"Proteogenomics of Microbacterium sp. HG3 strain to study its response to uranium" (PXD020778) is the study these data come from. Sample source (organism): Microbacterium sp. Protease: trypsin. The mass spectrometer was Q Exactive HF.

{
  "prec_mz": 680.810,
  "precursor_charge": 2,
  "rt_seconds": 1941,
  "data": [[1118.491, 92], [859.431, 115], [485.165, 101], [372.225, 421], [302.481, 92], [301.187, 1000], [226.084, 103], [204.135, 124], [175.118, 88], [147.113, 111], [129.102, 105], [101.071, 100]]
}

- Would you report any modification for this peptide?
  The answer is no.

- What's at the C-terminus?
  It is lysine (K).

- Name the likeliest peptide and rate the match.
  QNSGDWDSVAPGK
Certainty: high
Other contenders: none in contention

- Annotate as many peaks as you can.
  y3 at 301.187, y4 at 372.225, y2 at 204.135, y8 at 859.431, y1 at 147.113, y1-H2O at 129.102, b2-NH3 at 226.084, b5-NH3 at 485.165, a1 at 101.071

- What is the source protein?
  ABC transporter ATP-binding protein/permease (NMQ05_16250, A0ACD4B4T5, Microbacterium maritypicum), residues 43 to 55; it is shared, with other genes numbering 3.

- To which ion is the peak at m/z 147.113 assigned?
  The peak at m/z 147.113 is y1: the last residue (K), charge 1+.